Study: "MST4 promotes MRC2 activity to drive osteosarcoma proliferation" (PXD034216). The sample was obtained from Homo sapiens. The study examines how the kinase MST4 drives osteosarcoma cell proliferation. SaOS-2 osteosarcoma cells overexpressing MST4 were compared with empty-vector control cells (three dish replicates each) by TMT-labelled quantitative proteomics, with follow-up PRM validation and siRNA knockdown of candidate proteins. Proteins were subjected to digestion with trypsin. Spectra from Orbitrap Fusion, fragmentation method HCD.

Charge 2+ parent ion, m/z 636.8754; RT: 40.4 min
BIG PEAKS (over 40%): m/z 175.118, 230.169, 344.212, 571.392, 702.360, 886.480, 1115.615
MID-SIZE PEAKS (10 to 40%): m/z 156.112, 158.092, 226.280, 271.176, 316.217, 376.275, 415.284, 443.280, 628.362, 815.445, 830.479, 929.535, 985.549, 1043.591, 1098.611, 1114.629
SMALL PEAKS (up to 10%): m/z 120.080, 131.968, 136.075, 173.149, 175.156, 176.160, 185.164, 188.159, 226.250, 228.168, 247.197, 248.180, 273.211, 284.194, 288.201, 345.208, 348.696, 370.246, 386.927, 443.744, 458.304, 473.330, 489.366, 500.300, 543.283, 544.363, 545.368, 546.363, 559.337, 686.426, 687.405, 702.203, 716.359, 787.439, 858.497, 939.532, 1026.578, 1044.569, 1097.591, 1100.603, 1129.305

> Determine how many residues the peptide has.
It has 10 residues.

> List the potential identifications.
(+229.16)-NVGSDIAVLR 99%

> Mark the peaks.
y1: 175.118
b5: 702.360
y5: 571.392
intact tag: 230.169
b7: 886.480
b1: 344.212
b6: 815.445
y2-NH3: 271.176
y8: 830.479
y9: 929.535
b8: 985.549
a1: 316.217
b2: 443.280
y1-NH3: 158.092
p-NH3++: 628.362
a2: 415.284
y2: 288.201
y4: 458.304
b3: 500.300
IAV internal: 284.194
y3-NH3: 370.246
y6: 686.426

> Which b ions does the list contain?
b1, b2, b3, b5, b6, b7 and b8.

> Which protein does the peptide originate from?
Cyclic AMP-dependent transcription factor ATF-6 alpha (ATF6, P18850), residues 299 to 308.

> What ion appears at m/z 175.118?
That's y1 at m/z 175.118, in other words the last residue (R), charge 1+.

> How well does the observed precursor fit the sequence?
Theoretical m/z = 636.8773, thus error = -3.0 ppm.